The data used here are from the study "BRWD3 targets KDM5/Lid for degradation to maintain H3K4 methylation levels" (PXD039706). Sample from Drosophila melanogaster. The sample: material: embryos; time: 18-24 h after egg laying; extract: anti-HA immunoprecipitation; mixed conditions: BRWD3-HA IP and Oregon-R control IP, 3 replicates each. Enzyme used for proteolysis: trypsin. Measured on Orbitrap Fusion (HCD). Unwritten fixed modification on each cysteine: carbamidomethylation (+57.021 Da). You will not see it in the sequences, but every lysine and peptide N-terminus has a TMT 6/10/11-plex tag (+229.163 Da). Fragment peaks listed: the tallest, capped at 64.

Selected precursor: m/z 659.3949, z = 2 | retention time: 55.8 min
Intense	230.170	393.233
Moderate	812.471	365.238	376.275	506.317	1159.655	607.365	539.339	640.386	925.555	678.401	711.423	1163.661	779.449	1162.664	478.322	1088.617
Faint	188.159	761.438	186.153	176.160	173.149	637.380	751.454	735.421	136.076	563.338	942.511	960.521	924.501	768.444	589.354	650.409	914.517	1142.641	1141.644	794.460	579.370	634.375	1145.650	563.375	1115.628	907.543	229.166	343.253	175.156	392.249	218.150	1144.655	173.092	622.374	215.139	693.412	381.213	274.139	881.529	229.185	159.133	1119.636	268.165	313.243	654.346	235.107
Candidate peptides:
  YITATYK - high, 99%
PTMs: only the fixed ones | Elemental formula: C57[13C]8H102N10[15N]2O16 | Precursor mass error: +0.5 ppm | Matched intensity: 76% | Observed mass: 1316.775 Da
Ion assignments: 136.076 [Imm-Y] | 173.092 [internal TA] | 215.139 [internal IT] | 230.170 [cleaved tag] | 274.139 [internal TAT] | 365.238 [a1] | 376.275 [y1] | 393.233 [b1] | 478.322 [a2] | 506.317 [b2] | 539.339 [y2] | 579.370 [a3] | 589.354 [b3-H2O] | 607.365 [b3] | 622.374 [y3-H2O] | 640.386 [y3] | 650.409 [a4] | 678.401 [b4] | 693.412 [y4-H2O] | 711.423 [y4] | 751.454 [a5] | 761.438 [b5-H2O] | 779.449 [b5] | 794.460 [y5-H2O] | 812.471 [y5] | 907.543 [y6-H2O] | 914.517 [a6] | 924.501 [b6-H2O] | 925.555 [y6] | 942.511 [b6]